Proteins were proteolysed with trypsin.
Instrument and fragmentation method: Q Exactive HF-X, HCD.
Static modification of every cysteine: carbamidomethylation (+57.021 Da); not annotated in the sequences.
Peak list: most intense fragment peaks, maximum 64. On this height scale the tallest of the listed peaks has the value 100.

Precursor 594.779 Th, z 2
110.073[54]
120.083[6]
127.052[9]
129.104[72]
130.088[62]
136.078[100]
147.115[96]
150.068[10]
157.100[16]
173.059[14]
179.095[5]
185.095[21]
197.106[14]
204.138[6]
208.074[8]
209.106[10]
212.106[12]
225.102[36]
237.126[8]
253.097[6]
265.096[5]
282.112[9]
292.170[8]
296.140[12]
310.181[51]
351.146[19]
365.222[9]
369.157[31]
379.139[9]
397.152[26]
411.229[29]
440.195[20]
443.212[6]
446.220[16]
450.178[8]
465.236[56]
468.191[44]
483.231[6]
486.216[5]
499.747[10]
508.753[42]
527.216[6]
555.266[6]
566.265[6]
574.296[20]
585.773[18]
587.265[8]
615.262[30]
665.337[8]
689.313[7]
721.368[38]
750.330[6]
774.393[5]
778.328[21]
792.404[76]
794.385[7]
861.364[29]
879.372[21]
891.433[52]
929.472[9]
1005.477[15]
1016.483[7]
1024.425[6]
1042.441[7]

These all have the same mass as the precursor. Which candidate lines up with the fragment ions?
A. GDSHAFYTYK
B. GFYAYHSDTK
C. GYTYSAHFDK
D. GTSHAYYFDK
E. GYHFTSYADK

The answer is A. b and y ion matches: 16 for A, 4 for B, 3 for C, 3 for D and 3 for E.

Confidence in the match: 99%
Ion assignments:
  110.073 Imm-H
  120.083 Imm-F
  129.104 y1-18
  130.088 y1-17
  136.078 Imm-Y
  147.115 y1
  173.059 b2
  197.106 int(SH-28)
  209.106 int(HA)
  225.102 int(SH)
  292.170 y2-18
  296.140 int(SHA)
  310.181 y2
  369.157 a4
  379.139 b4-18
  397.152 b4
  411.229 y3
  440.195 b8^2
  443.212 int(SHAF)
  450.178 b5-18
  465.236 y7^2
  468.191 b5
  483.231 int(AFYT)
  499.747 y8-18^2
  508.753 y8^2
  566.265 y9^2
  574.296 y4
  585.773 precursor-18^2
  587.265 a6
  615.262 b6
  721.368 y5
  750.330 a7
  774.393 y6-18
  778.328 b7
  792.404 y6
  861.364 b8-18
  879.372 b8
  929.472 y7
  1024.425 b9-18
  1042.441 b9